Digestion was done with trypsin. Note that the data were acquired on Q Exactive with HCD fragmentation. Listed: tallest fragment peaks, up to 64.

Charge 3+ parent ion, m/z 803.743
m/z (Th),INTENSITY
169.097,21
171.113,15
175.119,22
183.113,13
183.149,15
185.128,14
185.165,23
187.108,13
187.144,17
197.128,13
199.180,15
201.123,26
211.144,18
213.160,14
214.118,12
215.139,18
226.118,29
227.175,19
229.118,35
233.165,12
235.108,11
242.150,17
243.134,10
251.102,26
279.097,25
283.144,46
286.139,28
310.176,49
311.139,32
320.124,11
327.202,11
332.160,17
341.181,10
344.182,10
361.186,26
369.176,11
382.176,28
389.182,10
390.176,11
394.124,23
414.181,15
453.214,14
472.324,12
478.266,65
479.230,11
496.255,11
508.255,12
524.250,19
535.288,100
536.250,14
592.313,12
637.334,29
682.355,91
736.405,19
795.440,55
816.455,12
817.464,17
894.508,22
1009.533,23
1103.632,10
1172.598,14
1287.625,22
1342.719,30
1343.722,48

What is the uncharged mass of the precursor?
2408.207 Da, found by subtracting 1.00728 from the m/z and multiplying the difference by 3.

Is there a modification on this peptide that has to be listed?
None to report.

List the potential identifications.
1. FYAAALVESGIDYDVLFGPAYK [99%]

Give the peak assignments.
169.097 (int PA), 171.113 (int GI), 185.128 (int AL), 185.165 (int LV-CO), 201.123 (int VE-CO), 213.160 (int LV), 214.118 (int AAA), 226.118 (int GPA), 229.118 (int VE), 235.108 (int YA), 251.102 (int DY-CO), 279.097 (int DY), 283.144 (a_2), 286.139 (int GID), 310.176 (y_2), 311.139 (b_2), 327.202 (int AAAL), 332.160 (int PAY), 382.176 (b_3), 389.182 (int GPAY), 394.124 (int DYD), 453.214 (b_4), 478.266 (y_4), 496.255 (a_5), 524.250 (b_5), 535.288 (y_5), 637.334 (b_6), 682.355 (y_6), 736.405 (b_7), 795.440 (y_7), 894.508 (y_8), 1009.533 (y_9), 1172.598 (y_10), 1287.625 (y_11)

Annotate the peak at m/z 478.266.
Peak m/z 478.266 -> y_4: the last 4 residues (PAYK), charge 1+.